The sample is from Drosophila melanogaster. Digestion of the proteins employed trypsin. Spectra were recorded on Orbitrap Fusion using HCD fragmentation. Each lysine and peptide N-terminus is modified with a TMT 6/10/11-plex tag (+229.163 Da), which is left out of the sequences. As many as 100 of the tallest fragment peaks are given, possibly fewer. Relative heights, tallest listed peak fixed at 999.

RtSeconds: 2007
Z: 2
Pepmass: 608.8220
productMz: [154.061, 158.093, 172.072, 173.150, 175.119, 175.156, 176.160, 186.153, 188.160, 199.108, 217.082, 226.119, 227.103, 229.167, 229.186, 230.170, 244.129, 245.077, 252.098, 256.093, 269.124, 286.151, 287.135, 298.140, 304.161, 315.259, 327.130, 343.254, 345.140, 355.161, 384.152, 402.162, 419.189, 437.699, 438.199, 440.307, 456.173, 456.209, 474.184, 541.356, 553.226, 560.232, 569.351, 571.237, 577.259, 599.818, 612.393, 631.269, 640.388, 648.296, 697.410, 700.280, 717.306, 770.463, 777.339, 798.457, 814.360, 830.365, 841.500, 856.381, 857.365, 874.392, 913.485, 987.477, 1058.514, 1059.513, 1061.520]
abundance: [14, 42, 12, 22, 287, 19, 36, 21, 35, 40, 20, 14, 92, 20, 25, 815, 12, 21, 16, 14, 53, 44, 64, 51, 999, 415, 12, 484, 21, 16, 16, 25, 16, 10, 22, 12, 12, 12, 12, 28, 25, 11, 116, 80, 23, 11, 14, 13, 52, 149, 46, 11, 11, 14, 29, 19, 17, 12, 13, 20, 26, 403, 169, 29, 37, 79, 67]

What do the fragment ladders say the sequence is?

The 2+ precursor ion, m/z 608.8220, has neutral mass 1215.629 Da.

y series | from C-terminus | start H2O + H+ (19.018):
y1 175.119: +156.101 = R
y2 304.161: +129.042 = E
y3 419.189: +115.028 = D
y5 577.259: +158.070 = maybe A + S, or G + T; order not shown
y6 648.296: +71.037 = A
y7 777.339: +129.043 = E
y8 874.392: +97.053 = P
From the last y ion to the intact peptide (MH+): 342.24 = L/I with the terminal +229.16

b series, read from the N-terminus, starting from a proton (1.007):
b1 343.254: +342.247 = L/I with the terminal +229.16
b2 440.307: +97.053 = P
b3 569.351: +129.044 = E
b4 640.388: +71.037 = A
b5 697.410: +57.022 = G
b6 798.457: +101.047 = T
b7 913.485: +115.028 = D
Delta (MH+ - H2O - last b): 285.14 = maybe E + R, or V + W; order not shown

The match is the peptide LPEAGTDER. Its calculated mass is 1215.630 Da. These steps cannot tell L from I.

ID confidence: 0.99
Assignments: [(175.119, "y1"), (304.161, "y2"), (419.189, "y3"), (577.259, "y5"), (648.296, "y6"), (777.339, "y7"), (874.392, "y8"), (437.699, "y8^2"), (343.254, "b1"), (440.307, "b2"), (569.351, "b3"), (640.388, "b4"), (697.410, "b5"), (798.457, "b6"), (913.485, "b7"), (158.093, "y1-NH3"), (286.151, "y2-H2O"), (287.135, "y2-NH3"), (402.162, "y3-NH3"), (560.232, "y5-NH3"), (631.269, "y6-NH3"), (856.381, "y8-H2O"), (857.365, "y8-NH3"), (315.259, "a1"), (541.356, "a3"), (612.393, "a4"), (770.463, "a6"), (599.818, "prec-H2O^2"), (199.108, "int PE-CO"), (217.082, "int TD"), (227.103, "int PE"), (245.077, "int DE"), (298.140, "int PEA"), (345.140, "int AGTD"), (355.161, "int PEAG"), (456.209, "int PEAGT"), (571.237, "int PEAGTD"), (230.170, "intact tag")]